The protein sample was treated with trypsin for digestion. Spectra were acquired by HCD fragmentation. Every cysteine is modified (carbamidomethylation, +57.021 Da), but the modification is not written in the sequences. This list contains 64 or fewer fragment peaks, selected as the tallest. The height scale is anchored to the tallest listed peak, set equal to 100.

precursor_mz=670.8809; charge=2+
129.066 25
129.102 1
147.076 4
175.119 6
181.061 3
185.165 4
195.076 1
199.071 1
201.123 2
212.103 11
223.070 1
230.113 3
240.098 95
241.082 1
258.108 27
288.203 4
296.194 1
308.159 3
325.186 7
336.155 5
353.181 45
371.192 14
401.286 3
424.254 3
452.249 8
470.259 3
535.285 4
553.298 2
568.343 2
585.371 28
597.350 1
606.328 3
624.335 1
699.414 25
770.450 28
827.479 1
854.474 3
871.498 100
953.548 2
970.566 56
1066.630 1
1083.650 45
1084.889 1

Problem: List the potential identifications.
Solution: [Acetyl]-SQLVTANPSIIR (prob. 99%)

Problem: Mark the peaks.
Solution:
  175.119 y1
  201.123 internal VT
  212.103 internal NP
  230.113 a2
  240.098 b2-H2O
  241.082 b2-NH3
  258.108 b2
  288.203 y2
  353.181 b3-H2O
  371.192 b3
  401.286 y3
  452.249 b4-H2O
  470.259 b4
  553.298 b5-H2O
  568.343 y5-NH3
  585.371 y5
  597.350 y11-H2O^2
  624.335 b6-H2O
  699.414 y6
  770.450 y7
  854.474 y8-NH3
  871.498 y8
  953.548 y9-NH3
  970.566 y9
  1066.630 y10-NH3
  1083.650 y10